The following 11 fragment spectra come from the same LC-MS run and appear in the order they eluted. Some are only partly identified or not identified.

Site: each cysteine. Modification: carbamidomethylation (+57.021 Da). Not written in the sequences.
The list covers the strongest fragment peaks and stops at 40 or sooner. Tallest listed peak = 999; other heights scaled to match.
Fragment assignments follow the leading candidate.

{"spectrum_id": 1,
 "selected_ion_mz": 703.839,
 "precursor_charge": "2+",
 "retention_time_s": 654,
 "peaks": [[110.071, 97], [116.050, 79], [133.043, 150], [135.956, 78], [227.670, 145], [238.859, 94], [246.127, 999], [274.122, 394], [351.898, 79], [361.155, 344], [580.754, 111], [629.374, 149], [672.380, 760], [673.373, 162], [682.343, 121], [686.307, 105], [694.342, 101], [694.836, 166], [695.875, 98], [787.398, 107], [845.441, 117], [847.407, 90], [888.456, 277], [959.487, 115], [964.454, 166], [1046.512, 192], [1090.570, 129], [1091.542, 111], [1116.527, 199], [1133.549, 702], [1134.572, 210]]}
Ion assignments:
* 672.380 = y5
* 787.398 = y6 +D
* 888.456 = y7 +T
* 959.487 = y8 +A
* 1046.512 = y9 +S
* 1133.549 = y10 +S
* 274.122 = b2 +CL
* 361.155 = b3 +S
* 1116.527 = y10-NH3
* 133.043 = a1
* 246.127 = a2
* 694.836 = prec-H2O^2+
ID: CLSSATDPQTK[Carbamyl]R - 85%; or other - 15%

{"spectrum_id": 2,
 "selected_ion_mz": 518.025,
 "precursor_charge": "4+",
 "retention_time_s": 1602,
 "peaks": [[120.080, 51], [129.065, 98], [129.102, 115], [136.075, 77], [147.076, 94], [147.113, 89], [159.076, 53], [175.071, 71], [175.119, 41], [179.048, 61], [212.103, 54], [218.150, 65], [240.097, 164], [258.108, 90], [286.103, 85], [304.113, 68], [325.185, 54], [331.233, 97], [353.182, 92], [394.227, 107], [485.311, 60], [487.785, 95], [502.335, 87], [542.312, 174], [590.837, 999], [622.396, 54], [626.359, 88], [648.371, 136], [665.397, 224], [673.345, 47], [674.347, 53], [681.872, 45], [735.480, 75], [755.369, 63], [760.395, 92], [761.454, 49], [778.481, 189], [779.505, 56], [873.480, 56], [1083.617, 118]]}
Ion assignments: no ion series assigned
ID: no confident match

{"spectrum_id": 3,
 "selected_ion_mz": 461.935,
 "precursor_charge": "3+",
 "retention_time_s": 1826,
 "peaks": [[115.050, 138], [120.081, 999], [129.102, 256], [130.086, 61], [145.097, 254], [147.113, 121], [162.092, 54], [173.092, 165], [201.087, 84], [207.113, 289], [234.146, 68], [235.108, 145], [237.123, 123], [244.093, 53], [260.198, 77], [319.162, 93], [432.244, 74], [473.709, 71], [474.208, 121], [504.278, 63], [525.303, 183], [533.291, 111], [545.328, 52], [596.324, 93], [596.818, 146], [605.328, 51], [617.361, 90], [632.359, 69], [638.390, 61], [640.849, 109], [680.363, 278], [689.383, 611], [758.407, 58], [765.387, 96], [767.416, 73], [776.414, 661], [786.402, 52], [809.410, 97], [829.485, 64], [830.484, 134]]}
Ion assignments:
* 147.113 = y1 +K
* 504.278 = y4 +EGK[Carbamyl]
* 617.361 = y5 +L
* 525.303 = b5
* 638.390 = b6 +L
* 129.102 = y1-H2O
* 130.086 = y1-NH3
* 432.244 = b8-NH3^2+
ID: KEPAVLELEGK[Carbamyl]K - 40%; or other - 60%

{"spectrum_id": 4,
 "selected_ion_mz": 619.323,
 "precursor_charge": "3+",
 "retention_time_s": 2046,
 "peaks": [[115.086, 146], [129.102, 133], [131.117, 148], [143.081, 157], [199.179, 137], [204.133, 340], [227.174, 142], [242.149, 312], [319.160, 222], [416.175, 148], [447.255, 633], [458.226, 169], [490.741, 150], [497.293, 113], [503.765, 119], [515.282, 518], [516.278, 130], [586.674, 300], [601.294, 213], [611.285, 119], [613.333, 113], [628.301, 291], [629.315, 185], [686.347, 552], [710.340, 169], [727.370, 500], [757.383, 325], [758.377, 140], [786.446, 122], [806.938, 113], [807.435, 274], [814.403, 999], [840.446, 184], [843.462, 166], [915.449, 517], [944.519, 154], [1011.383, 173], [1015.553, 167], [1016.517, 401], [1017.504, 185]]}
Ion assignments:
* 319.160 = y3 +GDK
* 515.282 = y5 +PV
* 629.315 = y6 +N
* 686.347 = y7 +G
* 757.383 = y8 +A
* 814.403 = y9 +G
* 915.449 = y10 +T
* 458.226 = y10^2+
* 143.081 = b2 +AA
* 628.301 = b6
* 727.370 = b7 +V
* 840.446 = b8 +L
* 129.102 = y1-H2O
* 611.285 = b6-NH3
* 710.340 = b7-NH3
* 115.086 = a2
ID: AAQK[Carbamyl]ADVLTTGAGNPVGDK - 75%; or other - 25%

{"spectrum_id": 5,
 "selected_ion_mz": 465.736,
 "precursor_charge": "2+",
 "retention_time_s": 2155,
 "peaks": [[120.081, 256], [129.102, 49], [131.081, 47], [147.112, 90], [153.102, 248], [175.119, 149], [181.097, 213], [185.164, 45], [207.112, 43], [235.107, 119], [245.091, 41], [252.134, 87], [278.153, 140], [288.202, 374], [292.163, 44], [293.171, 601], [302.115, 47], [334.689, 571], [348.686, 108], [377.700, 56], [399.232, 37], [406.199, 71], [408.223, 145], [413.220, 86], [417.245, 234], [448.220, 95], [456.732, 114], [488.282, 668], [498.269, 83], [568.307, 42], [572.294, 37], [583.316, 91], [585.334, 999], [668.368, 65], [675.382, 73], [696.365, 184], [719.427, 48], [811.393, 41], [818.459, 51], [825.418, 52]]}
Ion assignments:
* 175.119 = y1 +R
* 288.202 = y2 +L
* 417.245 = y3 +E
* 488.282 = y4 +A
* 585.334 = y5 +P
* 293.171 = y5^2+
* 668.368 = y6 +T[Dehydrated]
* 334.689 = y6^2+
* 408.223 = y7^2+ +F
* 399.232 = y3-H2O
* 568.307 = y5-NH3
* 245.091 = b2-H2O
* 235.107 = a2
* 456.732 = prec-H2O^2+
* 153.102 = internal T[Dehydrated]P-CO
* 181.097 = internal T[Dehydrated]P
* 252.134 = internal T[Dehydrated]PA
* 120.081 = Imm-F
ID: DFT[Dehydrated]PAELR - 80%; or D[Dehydrated]FTPAELR - 10%
The fragments leave the site open.

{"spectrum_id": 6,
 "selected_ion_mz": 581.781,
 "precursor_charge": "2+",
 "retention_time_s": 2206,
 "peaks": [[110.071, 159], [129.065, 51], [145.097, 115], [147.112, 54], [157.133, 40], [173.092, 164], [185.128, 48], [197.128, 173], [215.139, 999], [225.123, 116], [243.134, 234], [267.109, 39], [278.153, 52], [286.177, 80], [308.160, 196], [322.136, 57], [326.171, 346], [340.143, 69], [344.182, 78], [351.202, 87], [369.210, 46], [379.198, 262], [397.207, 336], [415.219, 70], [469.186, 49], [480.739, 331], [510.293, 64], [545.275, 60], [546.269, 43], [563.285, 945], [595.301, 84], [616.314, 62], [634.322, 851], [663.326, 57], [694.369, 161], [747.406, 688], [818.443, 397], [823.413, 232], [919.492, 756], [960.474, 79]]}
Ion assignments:
* 595.301 = y4
* 694.369 = y5 +V
* 823.413 = y6 +E
* 960.474 = y7 +H
* 480.739 = y7^2+
* 340.143 = b3 +AMH
* 469.186 = b4 +E
* 322.136 = b3-H2O
* 110.071 = Imm-H
ID: AMHEVFLCR - 90%

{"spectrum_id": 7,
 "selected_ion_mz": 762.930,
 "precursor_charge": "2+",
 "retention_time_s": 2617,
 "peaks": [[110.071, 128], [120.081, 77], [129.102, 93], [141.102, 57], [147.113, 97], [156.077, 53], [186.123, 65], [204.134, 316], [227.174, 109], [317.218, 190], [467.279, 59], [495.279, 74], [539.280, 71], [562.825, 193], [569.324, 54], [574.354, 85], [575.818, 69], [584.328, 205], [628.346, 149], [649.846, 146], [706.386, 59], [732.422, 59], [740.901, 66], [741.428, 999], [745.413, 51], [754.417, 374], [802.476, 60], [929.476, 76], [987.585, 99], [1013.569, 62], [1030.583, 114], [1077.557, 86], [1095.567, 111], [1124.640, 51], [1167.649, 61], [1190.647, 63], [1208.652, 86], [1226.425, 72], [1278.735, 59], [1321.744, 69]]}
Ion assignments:
* 147.113 = y1 +K
* 204.134 = y2 +G
* 317.218 = y3 +I
* 574.354 = y6 +GSI
* 802.476 = y8 +EV
* 1030.583 = y10 +GK[Carbamyl]
* 1167.649 = y11 +H
* 584.328 = y11^2+
* 649.846 = y12^2+ +M
* 706.386 = y13^2+ +L
* 227.174 = b2 +LL
* 495.279 = b4 +MH
* 1095.567 = b10
* 1208.652 = b11 +I
* 1321.744 = b12 +I
* 129.102 = y1-H2O
* 186.123 = y2-H2O
* 1013.569 = y10-NH3
* 575.818 = y11-NH3^2+
* 1077.557 = b10-H2O
* 539.280 = b10-H2O^2+
* 1190.647 = b11-H2O
* 467.279 = a4
* 754.417 = prec-NH3^2+
* 110.071 = Imm-H
ID: LLMHGK[Carbamyl]EVGSIIGK - 85%; or other - 15%

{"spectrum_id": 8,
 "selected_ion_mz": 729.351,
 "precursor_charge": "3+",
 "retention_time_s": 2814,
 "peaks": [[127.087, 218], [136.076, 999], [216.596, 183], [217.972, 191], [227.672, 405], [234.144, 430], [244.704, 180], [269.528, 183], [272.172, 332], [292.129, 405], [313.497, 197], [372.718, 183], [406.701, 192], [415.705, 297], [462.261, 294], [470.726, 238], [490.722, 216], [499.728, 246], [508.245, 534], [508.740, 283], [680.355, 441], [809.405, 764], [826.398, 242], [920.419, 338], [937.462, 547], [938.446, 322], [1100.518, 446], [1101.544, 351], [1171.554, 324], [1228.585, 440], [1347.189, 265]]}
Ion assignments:
* 234.144 = y2 +SK
* 462.261 = y4 +DI
* 680.355 = y6 +AF
* 809.405 = y7 +E
* 937.462 = y8 +Q
* 1100.518 = y9 +Y
* 1171.554 = y10 +A
* 1228.585 = y11 +G
* 415.705 = b7^2+
* 508.245 = b9^2+ +QG
* 920.419 = b16^2+
* 406.701 = b7-H2O^2+
* 470.726 = b8-H2O^2+
* 499.728 = b9-NH3^2+
* 272.172 = a2
* 292.129 = internal YQ
* 136.076 = Imm-Y
ID: K[Carbamyl]QTIDNSQGAYQEAFDISK - 60%; or [Carbamyl]-KQTIDNSQGAYQEAFDISK - 30%
The fragments leave the site open.

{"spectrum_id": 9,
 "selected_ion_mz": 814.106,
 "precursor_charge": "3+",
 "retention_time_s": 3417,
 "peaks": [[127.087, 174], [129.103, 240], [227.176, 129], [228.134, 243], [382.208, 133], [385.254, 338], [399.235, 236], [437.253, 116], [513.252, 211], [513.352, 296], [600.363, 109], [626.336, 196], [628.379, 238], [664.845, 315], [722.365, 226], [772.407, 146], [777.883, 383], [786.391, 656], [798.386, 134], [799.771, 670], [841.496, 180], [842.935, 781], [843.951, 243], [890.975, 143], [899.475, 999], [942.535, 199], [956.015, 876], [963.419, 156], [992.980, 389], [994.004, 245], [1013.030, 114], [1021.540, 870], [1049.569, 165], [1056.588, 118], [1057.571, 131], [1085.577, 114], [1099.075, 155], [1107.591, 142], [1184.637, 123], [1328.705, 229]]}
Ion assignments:
* 385.254 = y3 +PLR
* 513.352 = y4 +K
* 628.379 = y5 +D
* 841.496 = y7 +NV
* 942.535 = y8 +T
* 1056.588 = y9 +N
* 1184.637 = y10 +Q
* 1328.705 = y12 +GS
* 664.845 = y12^2+
* 722.365 = y13^2+ +D
* 786.391 = y14^2+ +Q
* 842.935 = y15^2+ +I
* 899.475 = y16^2+ +L
* 956.015 = y17^2+ +I
* 1021.540 = y18^2+ +M
* 228.134 = b3 +AGV
* 399.235 = b4 +K[Carbamyl]
* 777.883 = y14-NH3^2+
* 890.975 = y16-NH3^2+
* 1013.030 = y18-NH3^2+
* 382.208 = b4-NH3
* 513.252 = b5-NH3
* 626.336 = b6-NH3
* 227.176 = internal IL
ID: AGVK[Carbamyl]MILIQDGSQNTNVDKPLR - 90%

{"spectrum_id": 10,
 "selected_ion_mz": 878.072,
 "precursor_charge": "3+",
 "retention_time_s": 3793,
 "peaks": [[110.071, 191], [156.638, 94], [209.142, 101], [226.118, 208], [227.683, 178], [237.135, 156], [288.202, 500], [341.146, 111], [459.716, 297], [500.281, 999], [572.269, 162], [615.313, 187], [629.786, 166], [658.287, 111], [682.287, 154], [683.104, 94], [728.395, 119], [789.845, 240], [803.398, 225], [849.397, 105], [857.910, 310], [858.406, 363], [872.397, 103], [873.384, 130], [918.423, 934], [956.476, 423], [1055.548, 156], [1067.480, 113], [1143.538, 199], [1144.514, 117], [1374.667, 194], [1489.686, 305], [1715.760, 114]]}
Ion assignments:
* 288.202 = y2 +LR
* 500.281 = y4 +PD
* 615.313 = y5 +D
* 728.395 = y6 +L
* 956.476 = y8 +NN
* 1055.548 = y9 +V
* 1374.667 = y12 +GFD
* 1489.686 = y13 +N[Deamidated]
* 857.910 = y15^2+ +PQ
* 237.135 = b2 +HV
* 803.398 = b7
* 918.423 = b8 +D
* 459.716 = b8^2+
* 1143.538 = b10 +PQ
* 572.269 = b10^2+
* 629.786 = b11^2+ +N[Deamidated]
* 658.287 = b12^2+ +G
* 849.397 = y15-NH3^2+
* 209.142 = a2
* 872.397 = prec-NH3^3+
* 226.118 = internal PQ
* 341.146 = internal DPQ
* 110.071 = Imm-H
* 858.406 = y15^2+ 13C
ID: HVSHVGWDPQN[Deamidated]GFDVNNLDPDLR - 99%

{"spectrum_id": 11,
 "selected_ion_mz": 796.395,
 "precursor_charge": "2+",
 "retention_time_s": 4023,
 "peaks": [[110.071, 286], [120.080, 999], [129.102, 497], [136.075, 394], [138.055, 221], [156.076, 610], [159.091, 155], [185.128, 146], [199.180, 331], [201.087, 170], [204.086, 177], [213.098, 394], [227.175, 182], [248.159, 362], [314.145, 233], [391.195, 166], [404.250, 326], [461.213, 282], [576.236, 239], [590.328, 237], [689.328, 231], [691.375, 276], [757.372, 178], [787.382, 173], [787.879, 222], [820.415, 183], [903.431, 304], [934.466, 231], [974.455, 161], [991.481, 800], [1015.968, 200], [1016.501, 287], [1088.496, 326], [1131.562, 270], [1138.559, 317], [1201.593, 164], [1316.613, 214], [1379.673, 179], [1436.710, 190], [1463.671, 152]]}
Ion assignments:
* 156.076 = y1 +H
* 213.098 = y2 +G
* 314.145 = y3 +T
* 461.213 = y4 +F
* 576.236 = y5 +D
* 689.328 = y6 +I
* 903.431 = y8 +DV
* 1088.496 = y10 +GQ
* 1201.593 = y11 +L
* 1316.613 = y12 +D
* 1463.671 = y13 +F
* 391.195 = b3 +KFD
* 1131.562 = b10
* 1379.673 = b12 +FT
* 1436.710 = b13 +G
* 787.382 = prec-H2O^2+
* 787.879 = prec-NH3^2+
* 110.071 = Imm-H
* 120.080 = Imm-F
ID: KFDLGQDVIDFTGH - 99%

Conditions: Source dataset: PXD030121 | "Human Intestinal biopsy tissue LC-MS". This one is from Homo sapiens. Conditions of this sample: material: colon biopsy tissue; clinical group: severe ulcerative colitis; treatment: none (no infliximab history). Digested with trypsin. Mass spectrometer: Orbitrap Exploris 480. Fragmentation method: HCD.